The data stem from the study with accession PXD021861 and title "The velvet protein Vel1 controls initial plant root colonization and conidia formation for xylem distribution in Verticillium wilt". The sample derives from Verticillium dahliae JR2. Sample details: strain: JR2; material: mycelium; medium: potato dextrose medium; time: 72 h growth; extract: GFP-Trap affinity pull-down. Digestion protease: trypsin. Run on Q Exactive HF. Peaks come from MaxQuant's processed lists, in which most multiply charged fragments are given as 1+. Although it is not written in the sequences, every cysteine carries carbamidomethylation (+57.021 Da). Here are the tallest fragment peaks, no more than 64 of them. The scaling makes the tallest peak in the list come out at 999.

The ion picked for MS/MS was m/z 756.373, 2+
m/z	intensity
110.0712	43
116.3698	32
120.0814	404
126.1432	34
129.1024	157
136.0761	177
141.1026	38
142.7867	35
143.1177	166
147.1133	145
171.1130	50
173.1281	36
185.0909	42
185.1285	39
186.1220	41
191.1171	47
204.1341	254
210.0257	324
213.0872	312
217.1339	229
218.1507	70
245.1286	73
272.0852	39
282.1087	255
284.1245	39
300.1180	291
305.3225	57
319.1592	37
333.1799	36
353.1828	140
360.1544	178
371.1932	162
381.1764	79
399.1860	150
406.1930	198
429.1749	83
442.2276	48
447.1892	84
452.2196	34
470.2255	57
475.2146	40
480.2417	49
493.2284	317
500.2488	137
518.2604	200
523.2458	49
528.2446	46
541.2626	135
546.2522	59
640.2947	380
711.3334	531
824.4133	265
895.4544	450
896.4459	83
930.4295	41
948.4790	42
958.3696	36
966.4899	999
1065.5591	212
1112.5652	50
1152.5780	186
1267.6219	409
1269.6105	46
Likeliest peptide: FPDSVAALAFSSDGK
Probability: 0.99
Calculated monoisotopic mass: 1510.7304 Da; Share of listed intensity explained: 79%; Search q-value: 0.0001; Taxon: Verticillium dahliae; Observed mass: 1510.731 Da; Stretches of unproven order: F1-P2
Assigned peaks: 966.49 = y10+; 711.33 = y7+; 895.45 = y9+; 1267.62 = y13+; 120.08 = Imm-F; 640.29 = y6+; 493.23 = y5+; 213.09 = PD internal; 300.12 = PDS internal; 824.41 = y8+; 282.11 = PDS-H2O internal; 204.13 = y2+; 217.13 = a2+; 1065.56 = y11+; 518.26 = a5+; 406.19 = y4+; 1152.58 = y12+; 360.15 = b3+; 143.12 = VA-CO internal; 129.10 = y1-H2O+; 399.19 = PDSV internal; 147.11 = y1+; 541.26 = PDSVAA internal; 447.19 = b4+; 429.17 = b4-H2O+; 245.13 = b2+; 546.25 = b5+; 470.23 = PDSVA internal; 171.11 = VA internal; 528.24 = b5-H2O+; 948.48 = y10-H2O+; 185.09 = PD-CO internal; 186.12 = y2-H2O+; 475.21 = y5-H2O+; 185.13 = AL internal; 319.16 = y3+